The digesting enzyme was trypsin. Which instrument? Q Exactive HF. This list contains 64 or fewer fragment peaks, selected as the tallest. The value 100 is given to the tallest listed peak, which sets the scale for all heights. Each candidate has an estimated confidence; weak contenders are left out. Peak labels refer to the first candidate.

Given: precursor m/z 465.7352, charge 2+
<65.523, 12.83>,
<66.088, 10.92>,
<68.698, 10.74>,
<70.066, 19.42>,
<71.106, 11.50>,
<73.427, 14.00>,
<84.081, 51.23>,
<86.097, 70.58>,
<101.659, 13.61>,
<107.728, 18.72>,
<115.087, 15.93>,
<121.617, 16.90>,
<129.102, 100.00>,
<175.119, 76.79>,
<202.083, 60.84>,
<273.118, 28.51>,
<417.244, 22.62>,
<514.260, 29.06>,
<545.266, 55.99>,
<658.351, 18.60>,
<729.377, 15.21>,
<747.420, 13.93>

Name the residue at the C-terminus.
R, that is, arginine.

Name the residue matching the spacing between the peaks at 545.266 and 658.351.
Observed 113.085, residue mass 113.084, matched to leucine or isoleucine (L/I).

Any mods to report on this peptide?
Nope.

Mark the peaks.
y1 +R at 175.12, y5 at 545.27, y6 +L at 658.35, y7 +A at 729.38, b2 +SN at 202.08, b3 +A at 273.12, imm P at 70.07, imm L/I at 86.10

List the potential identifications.
SNALGSPER
Match probability: 0.99